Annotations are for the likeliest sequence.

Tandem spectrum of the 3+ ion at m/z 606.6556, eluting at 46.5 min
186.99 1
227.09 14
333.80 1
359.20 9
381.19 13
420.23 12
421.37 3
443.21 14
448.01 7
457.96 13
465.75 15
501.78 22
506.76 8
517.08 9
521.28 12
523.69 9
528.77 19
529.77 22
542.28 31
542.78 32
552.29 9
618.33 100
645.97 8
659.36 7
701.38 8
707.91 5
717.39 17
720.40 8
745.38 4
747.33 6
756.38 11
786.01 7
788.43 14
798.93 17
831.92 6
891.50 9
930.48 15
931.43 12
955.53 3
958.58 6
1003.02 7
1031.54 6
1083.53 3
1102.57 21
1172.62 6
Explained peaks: 420.23 -> y3+ +LC[Carbamidomethyl]K, 521.28 -> y4+ +T, 618.33 -> y5+ +P, 717.39 -> y6+ +V, 359.20 -> y6++, 788.43 -> y7+ +A, 506.76 -> b9-H2O++, 443.21 -> internal-VDEV
ID: VKVC[Carbamidomethyl]VDEVTAVPTLC[Carbamidomethyl]K - 0.90
Monoisotopic mass: 1816.9427 Da; Intensity explained: 32%; Bonds covered: 5 of 15; Neutral mass: 1816.945 Da

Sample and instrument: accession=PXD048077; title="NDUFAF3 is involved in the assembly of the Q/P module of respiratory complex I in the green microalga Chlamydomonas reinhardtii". This sample is of Chlamydomonas reinhardtii origin. Sample conditions: material: purified mitochondria; extract: immunoprecipitation eluate. The digesting enzyme was trypsin. Run on Q Exactive.